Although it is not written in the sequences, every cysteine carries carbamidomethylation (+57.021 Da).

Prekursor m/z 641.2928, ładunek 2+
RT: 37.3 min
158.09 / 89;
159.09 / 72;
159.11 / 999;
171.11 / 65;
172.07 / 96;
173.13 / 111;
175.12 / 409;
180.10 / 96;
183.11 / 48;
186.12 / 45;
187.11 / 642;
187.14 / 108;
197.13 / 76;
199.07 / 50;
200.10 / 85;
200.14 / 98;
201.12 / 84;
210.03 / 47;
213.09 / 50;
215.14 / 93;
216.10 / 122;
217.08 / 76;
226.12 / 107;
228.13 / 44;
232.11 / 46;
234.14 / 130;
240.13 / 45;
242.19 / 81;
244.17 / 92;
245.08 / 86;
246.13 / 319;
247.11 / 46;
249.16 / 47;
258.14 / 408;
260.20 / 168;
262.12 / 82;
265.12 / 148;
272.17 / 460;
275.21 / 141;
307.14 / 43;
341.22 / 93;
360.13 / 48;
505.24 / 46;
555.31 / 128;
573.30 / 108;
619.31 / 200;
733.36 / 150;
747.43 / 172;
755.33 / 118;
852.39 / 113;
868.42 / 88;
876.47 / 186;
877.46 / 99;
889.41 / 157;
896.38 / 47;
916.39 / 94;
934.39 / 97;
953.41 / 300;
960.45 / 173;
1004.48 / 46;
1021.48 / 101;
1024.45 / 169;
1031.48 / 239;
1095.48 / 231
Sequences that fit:
#1 SVAAGM(+31.99)NPM(+15.99)DLK (80%)
#2 SVAAGM(+31.99)NP(+15.99)MDLK (10%)
The fragments leave the site open.
What each peak is (best match):
158.09 / 89 (?);
159.09 / 72 (?);
159.11 / 999 (a(2));
171.11 / 65 (?);
172.07 / 96 (?);
173.13 / 111 (?);
175.12 / 409 (?);
180.10 / 96 (?);
183.11 / 48 (?);
186.12 / 45 (?);
187.11 / 642 (b(2));
187.14 / 108 (?);
197.13 / 76 (?);
199.07 / 50 (?);
200.10 / 85 (AAG internal);
200.14 / 98 (?);
201.12 / 84 (?);
210.03 / 47 (?);
213.09 / 50 (?);
215.14 / 93 (?);
216.10 / 122 (?);
217.08 / 76 (?);
226.12 / 107 (?);
228.13 / 44 (?);
232.11 / 46 (?);
234.14 / 130 (?);
240.13 / 45 (b(3)-H2O);
242.19 / 81 (y(2)-H2O);
244.17 / 92 (?);
245.08 / 86 (?);
246.13 / 319 (?);
247.11 / 46 (?);
249.16 / 47 (?);
258.14 / 408 (b(3));
260.20 / 168 (y(2));
262.12 / 82 (?);
265.12 / 148 (?);
272.17 / 460 (?);
275.21 / 141 (?);
307.14 / 43 (?);
341.22 / 93 (?);
360.13 / 48 (?);
505.24 / 46 (?);
555.31 / 128 (y(5)-CH4SO);
573.30 / 108 (?);
619.31 / 200 (y(5));
733.36 / 150 (y(6));
747.43 / 172 (?);
755.33 / 118 (?);
852.39 / 113 (?);
868.42 / 88 (?);
876.47 / 186 (?);
877.46 / 99 (?);
889.41 / 157 (y(8)-CH4SO);
896.38 / 47 (y(7));
916.39 / 94 (?);
934.39 / 97 (?);
953.41 / 300 (y(8));
960.45 / 173 (y(9)-CH4SO);
1004.48 / 46 (?);
1021.48 / 101 (?);
1024.45 / 169 (y(9));
1031.48 / 239 (y(10)-CH4SO);
1095.48 / 231 (y(10))

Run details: Protein cleavage by trypsin. MS used: Q Exactive.